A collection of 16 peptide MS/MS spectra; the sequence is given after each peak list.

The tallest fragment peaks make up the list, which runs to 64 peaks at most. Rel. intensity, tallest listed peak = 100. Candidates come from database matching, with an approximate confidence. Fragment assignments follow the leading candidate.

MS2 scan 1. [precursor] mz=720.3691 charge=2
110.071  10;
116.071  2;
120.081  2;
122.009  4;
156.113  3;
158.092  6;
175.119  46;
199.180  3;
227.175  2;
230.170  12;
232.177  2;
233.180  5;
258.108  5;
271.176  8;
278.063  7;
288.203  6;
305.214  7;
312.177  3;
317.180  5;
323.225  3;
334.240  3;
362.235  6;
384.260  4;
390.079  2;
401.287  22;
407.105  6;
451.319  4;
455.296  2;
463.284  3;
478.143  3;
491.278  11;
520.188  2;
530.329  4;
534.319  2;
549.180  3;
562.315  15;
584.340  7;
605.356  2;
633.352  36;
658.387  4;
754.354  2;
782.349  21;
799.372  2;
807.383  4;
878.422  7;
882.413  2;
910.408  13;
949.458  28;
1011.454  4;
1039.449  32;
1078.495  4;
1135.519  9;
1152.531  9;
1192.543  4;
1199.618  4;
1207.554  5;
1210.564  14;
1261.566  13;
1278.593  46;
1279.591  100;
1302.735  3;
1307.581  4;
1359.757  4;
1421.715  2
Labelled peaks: 158.092 -> y1-NH3 | 175.119 -> y1 | 199.180 -> LL-CO internal | 227.175 -> LL internal | 258.108 -> QE internal | 271.176 -> y2-NH3 | 278.063 -> C[+45.9877]Q internal | 288.203 -> y2 | 305.214 -> tag ion | 334.240 -> a1 | 362.235 -> b1 | 384.260 -> y3-NH3 | 401.287 -> y3 | 407.105 -> C[+45.9877]QE internal | 463.284 -> a2 | 478.143 -> AC[+45.9877]QE internal | 491.278 -> b2 | 520.188 -> C[+45.9877]QEL internal | 530.329 -> y4 | 534.319 -> a3 | 562.315 -> b3 | 605.356 -> a4 | 633.352 -> b4 | 658.387 -> y5 | 754.354 -> a5 | 782.349 -> b5 | 807.383 -> y6 | 878.422 -> y7 | 882.413 -> a6 | 910.408 -> b6 | 949.458 -> y8 | 1011.454 -> a7 | 1039.449 -> b7 | 1078.495 -> y9 | 1152.531 -> b8
Rank 1: [+304.2071]-GEAAC[+45.9877]QELLR
ID confidence: 90%

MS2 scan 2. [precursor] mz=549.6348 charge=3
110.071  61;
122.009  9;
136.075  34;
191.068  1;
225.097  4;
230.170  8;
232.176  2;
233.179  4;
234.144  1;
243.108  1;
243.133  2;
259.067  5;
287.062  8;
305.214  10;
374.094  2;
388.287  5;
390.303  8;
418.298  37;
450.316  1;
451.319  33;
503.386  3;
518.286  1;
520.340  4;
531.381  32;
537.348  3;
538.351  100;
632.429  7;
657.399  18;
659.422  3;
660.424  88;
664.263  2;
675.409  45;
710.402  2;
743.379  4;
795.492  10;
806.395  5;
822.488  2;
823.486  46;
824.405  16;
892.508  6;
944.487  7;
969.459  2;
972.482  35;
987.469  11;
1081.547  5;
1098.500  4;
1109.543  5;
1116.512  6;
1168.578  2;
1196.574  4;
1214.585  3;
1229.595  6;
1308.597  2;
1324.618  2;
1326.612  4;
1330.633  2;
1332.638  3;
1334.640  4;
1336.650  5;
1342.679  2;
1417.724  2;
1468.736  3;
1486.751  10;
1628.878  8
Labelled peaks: 110.071 -> imm H | 136.075 -> imm Y | 225.097 -> HS internal | 243.133 -> IE internal | 259.067 -> C[+45.9877]H-CO internal | 287.062 -> C[+45.9877]H internal | 305.214 -> tag ion | 374.094 -> C[+45.9877]HS internal | 390.303 -> a1 | 418.298 -> b1 | 451.319 -> y1 | 503.386 -> a2 | 520.340 -> y2-H2O | 531.381 -> b2 | 538.351 -> y2 | 632.429 -> a3 | 657.399 -> y3-H2O | 660.424 -> b3 | 675.409 -> y3 | 795.492 -> a4 | 806.395 -> y4-H2O | 823.486 -> b4 | 824.405 -> y4 | 944.487 -> a5 | 969.459 -> y5-H2O | 972.482 -> b5 | 987.469 -> y5 | 1081.547 -> a6 | 1098.500 -> y6-H2O | 1109.543 -> b6 | 1116.512 -> y6 | 1168.578 -> a7 | 1196.574 -> b7 | 1229.595 -> y7
Rank 1: [+304.2071]-LIEYC[+45.9877]HSK[+304.2071]
ID confidence: 90%

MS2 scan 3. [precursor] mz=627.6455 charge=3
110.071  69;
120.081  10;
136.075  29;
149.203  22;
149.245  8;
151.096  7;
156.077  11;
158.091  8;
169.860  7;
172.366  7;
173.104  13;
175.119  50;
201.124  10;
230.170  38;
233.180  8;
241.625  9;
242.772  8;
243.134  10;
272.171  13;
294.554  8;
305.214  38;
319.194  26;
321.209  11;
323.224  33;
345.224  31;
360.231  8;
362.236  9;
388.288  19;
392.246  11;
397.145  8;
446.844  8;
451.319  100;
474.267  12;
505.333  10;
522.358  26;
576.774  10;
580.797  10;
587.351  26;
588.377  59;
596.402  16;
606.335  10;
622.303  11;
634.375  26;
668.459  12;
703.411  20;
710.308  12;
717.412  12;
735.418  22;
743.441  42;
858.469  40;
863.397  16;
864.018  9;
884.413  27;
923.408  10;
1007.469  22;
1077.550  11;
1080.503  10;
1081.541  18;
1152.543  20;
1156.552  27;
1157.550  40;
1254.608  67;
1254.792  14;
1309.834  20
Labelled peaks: 110.071 -> imm H | 136.075 -> imm Y | 305.214 -> tag ion | 392.246 -> b1 | 451.319 -> y1 | 505.333 -> b2 | 588.377 -> y2 | 634.375 -> b3 | 703.411 -> y3 | 717.412 -> b4-H2O | 735.418 -> b4 | 884.413 -> b5
Rank 1: [+304.2071]-SLETC[+45.9877]MYDHK[+304.2071]
ID confidence: 90%

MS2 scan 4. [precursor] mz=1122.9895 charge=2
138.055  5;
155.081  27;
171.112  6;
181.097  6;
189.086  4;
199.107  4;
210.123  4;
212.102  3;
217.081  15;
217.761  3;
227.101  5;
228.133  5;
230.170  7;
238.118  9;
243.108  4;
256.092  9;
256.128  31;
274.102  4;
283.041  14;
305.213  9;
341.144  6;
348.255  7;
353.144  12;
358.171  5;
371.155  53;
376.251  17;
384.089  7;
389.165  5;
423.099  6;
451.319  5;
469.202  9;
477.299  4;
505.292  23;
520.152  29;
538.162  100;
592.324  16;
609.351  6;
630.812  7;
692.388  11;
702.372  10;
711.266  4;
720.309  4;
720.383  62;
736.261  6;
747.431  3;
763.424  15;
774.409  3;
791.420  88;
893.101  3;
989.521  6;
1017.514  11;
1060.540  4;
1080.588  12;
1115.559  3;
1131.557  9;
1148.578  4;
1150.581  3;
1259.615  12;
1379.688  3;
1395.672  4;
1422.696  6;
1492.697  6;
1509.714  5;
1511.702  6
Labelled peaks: 155.081 -> PG internal | 171.112 -> PT-CO internal | 181.097 -> PT-H2O internal | 189.086 -> ES-CO internal | 199.107 -> PT internal | 217.081 -> ES internal | 227.101 -> PE internal | 238.118 -> TPG-H2O internal | 243.108 -> NQ internal | 256.092 -> GTD-H2O internal | 256.128 -> TPG internal | 274.102 -> GTD internal | 283.041 -> y2 | 305.213 -> tag ion | 341.144 -> PEN internal | 348.255 -> a1 | 371.155 -> PGTD internal | 376.251 -> b1 | 384.089 -> y3 | 423.099 -> y4-H2O | 469.202 -> PENQ internal | 477.299 -> a2 | 505.292 -> b2 | 520.152 -> y5-H2O | 538.162 -> y5 | 592.324 -> b3 | 692.388 -> a4 | 702.372 -> b4-H2O | 720.383 -> b4 | 736.261 -> y7 | 763.424 -> a5 | 791.420 -> b5 | 989.521 -> a7 | 1017.514 -> b7 | 1131.557 -> b8 | 1259.615 -> b9 | 1509.714 -> b11
Rank 1: [+304.2071]-AESQAPENQYSPTPGTDC[+45.9877]
ID confidence: 90%

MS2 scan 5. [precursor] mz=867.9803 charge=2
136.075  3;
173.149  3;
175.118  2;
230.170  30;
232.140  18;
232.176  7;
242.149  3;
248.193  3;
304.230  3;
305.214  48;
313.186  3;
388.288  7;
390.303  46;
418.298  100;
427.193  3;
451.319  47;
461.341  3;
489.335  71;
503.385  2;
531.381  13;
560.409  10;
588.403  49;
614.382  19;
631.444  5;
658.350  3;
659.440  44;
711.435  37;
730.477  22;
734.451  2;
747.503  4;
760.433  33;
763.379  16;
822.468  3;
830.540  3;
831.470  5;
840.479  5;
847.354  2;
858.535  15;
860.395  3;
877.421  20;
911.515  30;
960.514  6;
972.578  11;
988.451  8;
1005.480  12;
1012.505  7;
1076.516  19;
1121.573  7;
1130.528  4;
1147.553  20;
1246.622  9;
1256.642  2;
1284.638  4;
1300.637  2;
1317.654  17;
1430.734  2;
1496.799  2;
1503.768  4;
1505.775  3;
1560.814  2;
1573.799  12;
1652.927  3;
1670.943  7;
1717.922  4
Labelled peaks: 136.075 -> imm Y | 242.149 -> AVA internal | 305.214 -> tag ion | 313.186 -> AVAA internal | 390.303 -> a1 | 418.298 -> b1 | 451.319 -> y1 | 461.341 -> a2 | 489.335 -> b2 | 560.409 -> a3 | 588.403 -> b3 | 614.382 -> y2 | 631.444 -> a4 | 659.440 -> b4 | 730.477 -> b5 | 763.379 -> y3 | 830.540 -> a6 | 858.535 -> b6 | 860.395 -> y4-NH3 | 877.421 -> y4 | 972.578 -> b7 | 988.451 -> y5-NH3 | 1005.480 -> y5 | 1076.516 -> y6 | 1121.573 -> b8 | 1130.528 -> y7-NH3 | 1147.553 -> y7 | 1246.622 -> y8 | 1256.642 -> a9 | 1284.638 -> b9 | 1300.637 -> y9-NH3 | 1317.654 -> y9
Rank 1: [+304.2071]-IAVAAQNC[+45.9877]YK[+304.2071]
ID confidence: 90%

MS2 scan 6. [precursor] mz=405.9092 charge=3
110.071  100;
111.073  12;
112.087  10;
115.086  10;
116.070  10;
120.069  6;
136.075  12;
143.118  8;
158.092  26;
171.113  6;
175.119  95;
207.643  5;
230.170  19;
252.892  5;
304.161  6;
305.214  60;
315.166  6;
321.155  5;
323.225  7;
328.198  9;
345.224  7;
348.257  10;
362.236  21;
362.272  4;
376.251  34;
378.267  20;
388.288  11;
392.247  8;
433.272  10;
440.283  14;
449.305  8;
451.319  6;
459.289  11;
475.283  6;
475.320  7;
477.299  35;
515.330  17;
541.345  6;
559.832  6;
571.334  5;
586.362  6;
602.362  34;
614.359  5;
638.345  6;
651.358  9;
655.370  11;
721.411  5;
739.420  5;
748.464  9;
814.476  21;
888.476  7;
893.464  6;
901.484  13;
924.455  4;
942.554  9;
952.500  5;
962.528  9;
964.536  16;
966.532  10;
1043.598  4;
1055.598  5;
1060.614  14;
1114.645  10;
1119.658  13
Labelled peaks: 110.071 -> imm H | 111.073 -> imm H isotope | 112.087 -> imm R-NH3 | 143.118 -> GL-CO internal | 158.092 -> y1-NH3 | 171.113 -> GL internal | 175.119 -> y1 | 305.214 -> tag ion | 315.166 -> SGLG internal | 328.198 -> y3-NH3 | 345.224 -> y3 | 348.257 -> a1 | 376.251 -> b1 | 449.305 -> a2 | 459.289 -> b2-H2O | 477.299 -> b2 | 515.330 -> y5 | 586.362 -> a3 | 602.362 -> y6 | 614.359 -> b3 | 721.411 -> y7-H2O | 739.420 -> y7
Rank 1: (+304.21)-ATHSGLGLR
ID confidence: 99%
Share of listed intensity explained: 57% | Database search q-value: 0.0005 | Stretches of unproven order: G5-L6, G7-L8

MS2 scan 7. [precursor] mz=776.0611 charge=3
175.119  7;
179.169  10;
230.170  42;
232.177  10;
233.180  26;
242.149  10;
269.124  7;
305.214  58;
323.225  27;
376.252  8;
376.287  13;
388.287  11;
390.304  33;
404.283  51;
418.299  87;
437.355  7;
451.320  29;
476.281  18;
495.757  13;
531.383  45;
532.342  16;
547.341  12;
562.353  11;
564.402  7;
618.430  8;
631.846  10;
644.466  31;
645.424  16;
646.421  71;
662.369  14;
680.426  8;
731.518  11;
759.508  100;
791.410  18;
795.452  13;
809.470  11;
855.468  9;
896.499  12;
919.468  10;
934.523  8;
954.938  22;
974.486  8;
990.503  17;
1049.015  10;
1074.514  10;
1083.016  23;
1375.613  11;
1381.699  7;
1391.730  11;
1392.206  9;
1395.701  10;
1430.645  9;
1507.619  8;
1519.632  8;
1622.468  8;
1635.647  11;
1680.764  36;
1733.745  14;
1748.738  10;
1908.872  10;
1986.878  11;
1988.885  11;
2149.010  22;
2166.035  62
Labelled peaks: 305.214 -> tag ion | 390.304 -> a1 | 418.299 -> b1 | 451.320 -> y1 | 476.281 -> y5++ | 531.383 -> b2 | 562.353 -> y2-NH3 | 680.426 -> y3 | 795.452 -> y4 | 809.470 -> b4 | 896.499 -> b5 | 934.523 -> y5-NH3 | 954.938 -> y13++ | 1375.613 -> b9 | 1680.764 -> y11 | 1908.872 -> y13
Rank 1: [+304.2071]-ILDYSC[+45.9877]SQDRDTQK[+304.2071]
ID confidence: 90%

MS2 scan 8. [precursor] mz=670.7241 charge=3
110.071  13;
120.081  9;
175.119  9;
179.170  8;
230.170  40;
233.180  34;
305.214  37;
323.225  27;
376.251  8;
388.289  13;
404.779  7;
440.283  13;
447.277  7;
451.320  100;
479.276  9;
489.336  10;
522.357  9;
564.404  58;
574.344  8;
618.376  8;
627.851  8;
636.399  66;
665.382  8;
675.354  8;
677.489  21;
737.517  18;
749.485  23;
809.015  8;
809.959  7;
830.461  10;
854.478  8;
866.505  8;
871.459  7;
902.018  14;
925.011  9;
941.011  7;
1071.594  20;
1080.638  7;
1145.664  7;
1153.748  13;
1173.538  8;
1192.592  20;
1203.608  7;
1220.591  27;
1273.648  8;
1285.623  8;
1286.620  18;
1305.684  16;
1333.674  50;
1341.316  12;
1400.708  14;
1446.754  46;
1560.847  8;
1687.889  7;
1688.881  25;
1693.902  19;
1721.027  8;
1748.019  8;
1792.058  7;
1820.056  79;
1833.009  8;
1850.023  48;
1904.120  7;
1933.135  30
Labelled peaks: 305.214 -> tag ion | 404.779 -> b2++ | 451.320 -> y1 | 479.276 -> b3++ | 564.404 -> y2 | 677.489 -> y3 | 737.517 -> b1 | 1071.594 -> b4 | 1192.592 -> a5 | 1220.591 -> b5 | 1273.648 -> y8 | 1305.684 -> a6 | 1333.674 -> b6 | 1446.754 -> b7
Rank 1: [+304.2071]-K[+304.2071]AC[+45.9877]NC[+45.9877]LLLK[+304.2071]
ID confidence: 90%

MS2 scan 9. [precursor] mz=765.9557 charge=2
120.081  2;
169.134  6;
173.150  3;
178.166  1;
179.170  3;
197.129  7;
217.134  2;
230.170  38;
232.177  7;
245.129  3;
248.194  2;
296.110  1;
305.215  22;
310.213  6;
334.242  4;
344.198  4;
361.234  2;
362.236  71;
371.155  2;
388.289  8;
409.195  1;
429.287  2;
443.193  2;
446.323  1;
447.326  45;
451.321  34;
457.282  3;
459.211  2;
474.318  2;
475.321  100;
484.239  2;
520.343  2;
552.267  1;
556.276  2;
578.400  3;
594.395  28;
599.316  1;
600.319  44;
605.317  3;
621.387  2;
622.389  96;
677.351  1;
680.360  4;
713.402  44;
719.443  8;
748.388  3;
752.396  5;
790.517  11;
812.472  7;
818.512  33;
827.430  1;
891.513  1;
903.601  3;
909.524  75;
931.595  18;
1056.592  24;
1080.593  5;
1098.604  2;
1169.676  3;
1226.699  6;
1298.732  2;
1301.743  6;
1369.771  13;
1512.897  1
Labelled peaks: 120.081 -> imm F | 169.134 -> PV-CO internal | 197.129 -> PV internal | 217.134 -> FP-CO internal | 245.129 -> FP internal | 305.215 -> tag ion | 310.213 -> PVL internal | 334.242 -> a1 | 344.198 -> FPV internal | 362.236 -> b1 | 447.326 -> a2 | 451.321 -> y1 | 457.282 -> IFPV internal | 459.211 -> PVLC[+45.9877] internal | 475.321 -> b2 | 594.395 -> a3 | 600.319 -> y2 | 622.389 -> b3 | 713.402 -> y3 | 719.443 -> b4 | 790.517 -> a5 | 812.472 -> y4 | 818.512 -> b5 | 903.601 -> a6 | 909.524 -> y5 | 931.595 -> b6 | 1056.592 -> y6 | 1080.593 -> b7 | 1169.676 -> y7
Rank 1: [+304.2071]-GIFPVLC[+45.9877]K[+304.2071]
ID confidence: 90%

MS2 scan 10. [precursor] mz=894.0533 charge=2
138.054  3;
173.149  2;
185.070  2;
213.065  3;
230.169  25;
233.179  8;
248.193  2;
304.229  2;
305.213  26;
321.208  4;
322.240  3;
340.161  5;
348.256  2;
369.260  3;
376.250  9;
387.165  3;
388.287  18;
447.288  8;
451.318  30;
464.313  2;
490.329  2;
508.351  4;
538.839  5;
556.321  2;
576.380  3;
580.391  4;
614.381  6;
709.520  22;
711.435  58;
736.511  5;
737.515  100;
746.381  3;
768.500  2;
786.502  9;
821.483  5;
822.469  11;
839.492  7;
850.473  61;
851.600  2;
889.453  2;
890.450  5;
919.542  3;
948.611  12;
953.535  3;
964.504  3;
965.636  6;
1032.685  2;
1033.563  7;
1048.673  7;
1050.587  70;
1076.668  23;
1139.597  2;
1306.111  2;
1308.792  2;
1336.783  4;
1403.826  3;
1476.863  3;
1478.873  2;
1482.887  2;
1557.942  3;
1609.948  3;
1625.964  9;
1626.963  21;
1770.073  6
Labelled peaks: 305.213 -> tag ion | 340.161 -> PNQ internal | 451.318 -> y1 | 538.839 -> b4++ | 614.381 -> y2 | 709.520 -> a1 | 711.435 -> y3 | 737.515 -> b1 | 821.483 -> y4-H2O | 822.469 -> y4-NH3 | 839.492 -> y4 | 948.611 -> b3 | 953.535 -> y5 | 1033.563 -> y6-NH3 | 1048.673 -> a4 | 1050.587 -> y6 | 1076.668 -> b4 | 1308.792 -> a6 | 1336.783 -> b6
Rank 1: (+304.21)-K(+304.21)PNQPYK(+304.21)
ID confidence: 99%
Share of listed intensity explained: 60% | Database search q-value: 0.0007 | Stretches of unproven order: none

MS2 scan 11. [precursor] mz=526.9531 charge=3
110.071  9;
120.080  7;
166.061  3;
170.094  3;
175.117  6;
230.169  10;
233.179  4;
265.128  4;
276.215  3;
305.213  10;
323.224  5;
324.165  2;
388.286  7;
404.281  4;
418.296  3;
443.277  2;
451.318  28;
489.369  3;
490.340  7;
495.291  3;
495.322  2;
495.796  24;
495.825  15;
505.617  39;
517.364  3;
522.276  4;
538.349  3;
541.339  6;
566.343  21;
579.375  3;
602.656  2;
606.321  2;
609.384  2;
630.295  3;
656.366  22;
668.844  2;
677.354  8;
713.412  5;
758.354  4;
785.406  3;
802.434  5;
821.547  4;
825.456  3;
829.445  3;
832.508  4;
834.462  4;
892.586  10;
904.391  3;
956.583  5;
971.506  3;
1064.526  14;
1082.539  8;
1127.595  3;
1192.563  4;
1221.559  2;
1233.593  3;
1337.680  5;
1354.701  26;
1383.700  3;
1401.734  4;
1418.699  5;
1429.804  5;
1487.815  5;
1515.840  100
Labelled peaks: 120.080 -> imm F | 305.213 -> tag ion | 451.318 -> y1 | 505.617 -> precursor-CH4SO+++ | 566.343 -> y2 | 713.412 -> y3 | 802.434 -> b4-CH4SO | 1064.526 -> b6-CH4SO | 1127.595 -> y6
Rank 1: (+304.21)-M(+15.99)REEFDK(+304.21)
ID confidence: 90%
Share of listed intensity explained: 25% | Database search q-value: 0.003 | Stretches of unproven order: R2-E4

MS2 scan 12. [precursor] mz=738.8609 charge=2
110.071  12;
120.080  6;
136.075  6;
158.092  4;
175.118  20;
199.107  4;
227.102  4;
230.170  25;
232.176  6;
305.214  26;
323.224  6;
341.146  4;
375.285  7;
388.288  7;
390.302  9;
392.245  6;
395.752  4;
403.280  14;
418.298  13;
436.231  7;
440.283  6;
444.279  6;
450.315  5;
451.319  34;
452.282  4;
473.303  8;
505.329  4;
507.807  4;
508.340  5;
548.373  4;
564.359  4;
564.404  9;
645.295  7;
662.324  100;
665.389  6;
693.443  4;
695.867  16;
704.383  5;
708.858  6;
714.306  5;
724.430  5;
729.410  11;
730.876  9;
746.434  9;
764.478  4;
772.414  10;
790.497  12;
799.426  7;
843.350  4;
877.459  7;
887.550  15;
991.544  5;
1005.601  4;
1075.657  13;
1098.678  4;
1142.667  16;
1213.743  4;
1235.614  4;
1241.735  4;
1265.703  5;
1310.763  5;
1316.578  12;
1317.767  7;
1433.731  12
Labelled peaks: 136.075 -> imm Y | 158.092 -> y1-NH3 | 175.118 -> y1 | 305.214 -> tag ion | 392.245 -> b1 | 505.329 -> b2 | 714.306 -> y5 | 843.350 -> y6 | 877.459 -> b5
Rank 1: [+304.2071]-SLEENLC[+45.9877]YR
ID confidence: 90%

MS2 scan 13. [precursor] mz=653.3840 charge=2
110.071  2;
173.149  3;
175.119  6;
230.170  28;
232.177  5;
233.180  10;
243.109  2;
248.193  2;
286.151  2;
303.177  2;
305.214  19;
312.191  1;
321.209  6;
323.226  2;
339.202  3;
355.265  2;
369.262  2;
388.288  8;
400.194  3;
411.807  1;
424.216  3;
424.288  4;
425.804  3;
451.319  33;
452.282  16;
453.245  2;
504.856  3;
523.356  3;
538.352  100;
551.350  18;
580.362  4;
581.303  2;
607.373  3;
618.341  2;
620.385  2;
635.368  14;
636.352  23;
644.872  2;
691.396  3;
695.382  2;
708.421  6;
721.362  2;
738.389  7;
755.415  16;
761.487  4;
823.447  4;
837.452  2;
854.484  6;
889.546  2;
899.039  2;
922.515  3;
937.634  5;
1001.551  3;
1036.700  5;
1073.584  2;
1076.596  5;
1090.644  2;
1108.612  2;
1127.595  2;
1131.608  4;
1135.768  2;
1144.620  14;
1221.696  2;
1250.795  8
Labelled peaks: 175.119 -> y1 | 286.151 -> y2-NH3 | 303.177 -> y2 | 305.214 -> tag ion | 339.202 -> PLQ internal | 400.194 -> y3-NH3 | 424.288 -> a1 | 452.282 -> b1 | 453.245 -> PLQN internal | 523.356 -> a2 | 551.350 -> b2 | 581.303 -> PLQNQ internal | 644.872 -> precursor-NH3++ | 738.389 -> y6-NH3 | 755.415 -> y6 | 761.487 -> b4 | 837.452 -> y7-NH3 | 854.484 -> y7 | 889.546 -> b5
Rank 1: (+304.21)-FVPLQNQR
ID confidence: 99%
Share of listed intensity explained: 26% | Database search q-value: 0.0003 | Stretches of unproven order: P3-L4

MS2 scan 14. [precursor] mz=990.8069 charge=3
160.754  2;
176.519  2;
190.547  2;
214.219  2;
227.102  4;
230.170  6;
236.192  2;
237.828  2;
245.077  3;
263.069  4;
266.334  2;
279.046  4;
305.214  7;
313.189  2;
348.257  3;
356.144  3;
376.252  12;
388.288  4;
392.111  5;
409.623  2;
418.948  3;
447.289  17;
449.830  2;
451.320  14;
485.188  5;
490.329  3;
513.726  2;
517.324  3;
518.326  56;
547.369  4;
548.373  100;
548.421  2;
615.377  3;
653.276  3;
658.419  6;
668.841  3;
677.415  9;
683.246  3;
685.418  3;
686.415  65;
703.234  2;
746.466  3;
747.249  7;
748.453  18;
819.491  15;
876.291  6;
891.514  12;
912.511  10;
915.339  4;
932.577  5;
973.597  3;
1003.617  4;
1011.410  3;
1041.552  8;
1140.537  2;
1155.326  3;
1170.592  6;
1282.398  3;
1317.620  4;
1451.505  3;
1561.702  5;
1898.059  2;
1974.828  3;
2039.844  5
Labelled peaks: 227.102 -> PE internal | 245.077 -> DE internal | 263.069 -> M[+15.9949]D internal | 279.046 -> EC[+45.9877] internal | 305.214 -> tag ion | 313.189 -> QAL internal | 348.257 -> a1 | 356.144 -> PEE internal | 376.252 -> b1 | 392.111 -> EM[+15.9949]D internal | 447.289 -> b2 | 451.320 -> y1 | 485.188 -> PEEE internal | 490.329 -> a3 | 518.326 -> b3 | 548.373 -> y2 | 615.377 -> b4 | 653.276 -> PAPEEE internal | 658.419 -> a5 | 677.415 -> y3 | 686.415 -> b5 | 747.249 -> PEEEM[+15.9949]D internal | 748.453 -> y4 | 819.491 -> y5 | 912.511 -> b7 | 932.577 -> y6 | 1003.617 -> y7 | 1041.552 -> b8 | 1170.592 -> b9 | 1317.620 -> b10 | 1561.702 -> b12 | 1974.828 -> b16-CH4SO
Rank 1: [+304.2071]-AAAPAPEEEM[+15.9949]DEC[+45.9877]EQALAAEPK[+304.2071]
ID confidence: 90%

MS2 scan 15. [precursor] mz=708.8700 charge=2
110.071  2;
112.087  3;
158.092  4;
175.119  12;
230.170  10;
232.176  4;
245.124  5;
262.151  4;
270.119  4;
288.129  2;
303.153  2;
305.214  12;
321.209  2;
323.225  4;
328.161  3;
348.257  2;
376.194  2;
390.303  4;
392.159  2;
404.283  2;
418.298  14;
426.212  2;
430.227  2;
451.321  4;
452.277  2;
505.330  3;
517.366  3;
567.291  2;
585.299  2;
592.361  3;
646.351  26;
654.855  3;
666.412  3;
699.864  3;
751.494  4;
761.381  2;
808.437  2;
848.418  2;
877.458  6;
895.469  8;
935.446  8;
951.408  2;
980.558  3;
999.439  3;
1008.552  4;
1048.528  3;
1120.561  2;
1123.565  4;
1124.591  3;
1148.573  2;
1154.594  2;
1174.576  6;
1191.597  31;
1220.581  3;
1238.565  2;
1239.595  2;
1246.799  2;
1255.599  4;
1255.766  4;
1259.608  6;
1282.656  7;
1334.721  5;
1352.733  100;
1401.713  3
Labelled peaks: 112.087 -> imm R-NH3 | 158.092 -> y1-NH3 | 175.119 -> y1 | 245.124 -> y2-NH3 | 262.151 -> y2 | 305.214 -> tag ion | 390.303 -> a1 | 392.159 -> y3-NH3 | 418.298 -> b1 | 505.330 -> b2 | 592.361 -> b3 | 646.351 -> y6-CH4SO | 699.864 -> precursor-H2O++ | 761.381 -> y7-CH4SO | 808.437 -> b5 | 877.458 -> b6-H2O | 895.469 -> b6 | 935.446 -> y9-CH4SO | 980.558 -> a7 | 999.439 -> y9 | 1008.552 -> b7
Rank 1: (+304.21)-LSSDTSLM(+15.99)SR
ID confidence: 99%
Share of listed intensity explained: 33% | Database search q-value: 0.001 | Stretches of unproven order: D4-T5

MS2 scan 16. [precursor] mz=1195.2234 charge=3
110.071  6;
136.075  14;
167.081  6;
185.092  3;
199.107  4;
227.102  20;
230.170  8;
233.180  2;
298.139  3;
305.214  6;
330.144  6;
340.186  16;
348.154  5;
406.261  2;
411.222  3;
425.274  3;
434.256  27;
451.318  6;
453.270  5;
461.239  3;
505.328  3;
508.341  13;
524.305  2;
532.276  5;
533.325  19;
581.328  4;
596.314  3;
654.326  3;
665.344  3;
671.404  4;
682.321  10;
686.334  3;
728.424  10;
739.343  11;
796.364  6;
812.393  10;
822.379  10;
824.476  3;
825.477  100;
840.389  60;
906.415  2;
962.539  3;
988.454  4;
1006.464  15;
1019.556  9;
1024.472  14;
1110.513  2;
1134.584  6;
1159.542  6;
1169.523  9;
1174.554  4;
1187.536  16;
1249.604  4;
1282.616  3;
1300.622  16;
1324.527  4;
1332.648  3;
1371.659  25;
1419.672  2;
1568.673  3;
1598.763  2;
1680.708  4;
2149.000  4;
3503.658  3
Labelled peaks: 110.071 -> imm H | 136.075 -> imm Y | 167.081 -> PS-H2O internal | 185.092 -> PS internal | 199.107 -> TP internal | 227.102 -> PE internal | 298.139 -> APE internal | 305.214 -> tag ion | 330.144 -> PSY-H2O internal | 340.186 -> PEI internal | 348.154 -> PSY internal | 406.261 -> a1 | 411.222 -> LAPE internal | 434.256 -> b1 | 451.318 -> y1 | 453.270 -> PEII internal | 461.239 -> PSYL internal | 505.328 -> a2 | 508.341 -> y2 | 532.276 -> PSYLA internal | 533.325 -> b2 | 581.328 -> PEIIQ internal | 654.326 -> a3 | 671.404 -> y3 | 682.321 -> b3 | 728.424 -> y4 | 739.343 -> b4 | 812.393 -> a5 | 822.379 -> b5-H2O | 825.477 -> y5 | 840.389 -> b5 | 962.539 -> y6 | 1006.464 -> b7-H2O | 1019.556 -> y7 | 1024.472 -> b7 | 1134.584 -> y8 | 1159.542 -> a8 | 1169.523 -> b8-H2O | 1187.536 -> b8 | 1249.604 -> y9 | 1282.616 -> b9-H2O | 1300.622 -> b9 | 1332.648 -> y10-CH4SO | 1371.659 -> b10 | 1419.672 -> y11-CH4SO | 1568.673 -> y12-CH4SO | 2149.000 -> y17-CH4SO
Rank 1: [+304.2071]-EVC[+45.9877]GTPSYLAPEIIQC[+45.9877]SM[+15.9949]DDGHPGYGK[+304.2071]
ID confidence: 90%

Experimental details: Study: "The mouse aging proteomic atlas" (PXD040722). organism=Mus musculus. Proteomic atlas of aging across eight mouse tissues (aorta, brain, heart, kidney, liver, lung, gastrocnemius muscle, abdominal skin) from male mice aged 6, 15, 24 and 30 months, with 4 biological replicates per age. Whole-tissue lysates and, for five tissues, a low-soluble protein-enriched fraction were analysed with TMT16plex labelling, so each multiplexed run combines all ages. Peptides were produced with trypsin as the protease. Acquisition instrument: Orbitrap Fusion Lumos.